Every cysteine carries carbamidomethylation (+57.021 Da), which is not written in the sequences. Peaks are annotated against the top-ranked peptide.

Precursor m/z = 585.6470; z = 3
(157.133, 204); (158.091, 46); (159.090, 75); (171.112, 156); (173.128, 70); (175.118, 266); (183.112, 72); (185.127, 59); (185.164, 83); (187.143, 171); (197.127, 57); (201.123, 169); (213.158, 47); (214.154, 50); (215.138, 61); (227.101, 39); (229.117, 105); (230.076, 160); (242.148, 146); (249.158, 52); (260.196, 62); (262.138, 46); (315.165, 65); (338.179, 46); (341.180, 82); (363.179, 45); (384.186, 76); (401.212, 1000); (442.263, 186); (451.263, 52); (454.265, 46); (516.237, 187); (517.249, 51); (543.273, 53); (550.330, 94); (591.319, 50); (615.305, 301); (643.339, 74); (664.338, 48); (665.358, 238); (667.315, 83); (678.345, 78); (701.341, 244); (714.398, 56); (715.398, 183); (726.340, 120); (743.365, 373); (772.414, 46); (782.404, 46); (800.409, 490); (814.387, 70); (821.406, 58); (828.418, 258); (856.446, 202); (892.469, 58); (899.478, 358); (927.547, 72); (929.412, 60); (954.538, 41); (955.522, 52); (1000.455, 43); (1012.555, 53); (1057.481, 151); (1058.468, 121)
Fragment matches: y1-NH3 (158.09) | AV internal (171.11) | IS-CO internal (173.13) | y1 (175.12) | IS-H2O internal (183.11) | VL-CO internal (185.16) | IS internal (201.12) | VL internal (213.16) | LQ-CO internal (214.15) | PE internal (227.10) | LQ internal (242.15) | y6-H2O 2+ (363.18) | y3-NH3 (384.19) | y3 (401.21) | y4 (516.24) | b5 (543.27) | y5 (615.31) | b7 (701.34) | y6-NH3 (726.34) | y6 (743.37) | a8 (772.41) | b8-H2O (782.40) | b8 (800.41) | y7 (856.45) | b9 (899.48) | y8 (955.52) | b10 (1012.56)
Proposed peptide: KGDEISAVVLQVDPER
Match probability: 99%
Modifications: none; Chemical formula: C75H127N21O27; Monoisotopic mass: 1753.9210 Da; Intensity explained: 58%; Bond coverage: 9 of 15; Stretches of unproven order: K1-I5, S6-A7, P14-E15

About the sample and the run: The proteins had been digested by trypsin. Data acquired on Q Exactive.